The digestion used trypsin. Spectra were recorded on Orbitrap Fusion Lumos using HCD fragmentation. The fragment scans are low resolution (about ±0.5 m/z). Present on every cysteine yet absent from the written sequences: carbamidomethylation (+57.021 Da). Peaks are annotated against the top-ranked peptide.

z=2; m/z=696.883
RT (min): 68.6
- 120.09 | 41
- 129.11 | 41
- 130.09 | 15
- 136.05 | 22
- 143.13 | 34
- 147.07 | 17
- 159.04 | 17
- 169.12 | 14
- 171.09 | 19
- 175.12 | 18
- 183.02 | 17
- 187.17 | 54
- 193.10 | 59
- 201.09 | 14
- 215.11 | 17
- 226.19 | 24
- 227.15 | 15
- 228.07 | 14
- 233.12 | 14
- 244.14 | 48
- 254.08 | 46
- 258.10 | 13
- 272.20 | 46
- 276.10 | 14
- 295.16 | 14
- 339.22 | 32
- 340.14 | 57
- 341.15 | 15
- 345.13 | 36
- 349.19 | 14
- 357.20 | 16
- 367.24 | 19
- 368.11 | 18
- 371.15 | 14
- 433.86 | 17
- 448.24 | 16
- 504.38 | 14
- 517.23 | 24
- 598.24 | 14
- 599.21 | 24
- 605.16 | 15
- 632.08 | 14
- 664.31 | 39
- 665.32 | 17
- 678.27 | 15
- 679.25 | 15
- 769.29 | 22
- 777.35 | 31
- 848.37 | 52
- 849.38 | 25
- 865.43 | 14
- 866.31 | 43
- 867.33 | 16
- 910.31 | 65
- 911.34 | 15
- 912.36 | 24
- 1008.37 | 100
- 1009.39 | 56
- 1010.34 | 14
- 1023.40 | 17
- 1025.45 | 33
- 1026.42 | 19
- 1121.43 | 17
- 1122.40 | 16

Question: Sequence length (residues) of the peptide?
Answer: 13 residues in total.

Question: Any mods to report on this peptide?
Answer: Negative.

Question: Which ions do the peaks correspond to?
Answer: 147.07: y1 +K, 345.13: y3 +TP, 517.23: y5 +TA, 664.31: y6 +F, 777.35: y7 +I, 848.37: y8 +A, 1008.37: y9 +C, 1121.43: y10 +I, 171.09: b2 +LG, 272.20: b3 +T, 129.11: y1-H2O, 226.19: y2-H2O, 254.08: b3-H2O, 367.24: b4-H2O, 598.24: b6-H2O, 143.13: a2, 357.20: a4, 244.14: y2 or a3, 120.09: imm. F, 665.32: y6 iso1, 849.38: y8 iso1, 1009.39: y9 iso1

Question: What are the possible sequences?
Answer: LGTICAIFTATPK (confident, 99%)

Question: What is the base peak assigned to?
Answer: m/z 1008.37 is identified as y9, representing the last 9 residues (CAIFTATPK), charge 1+.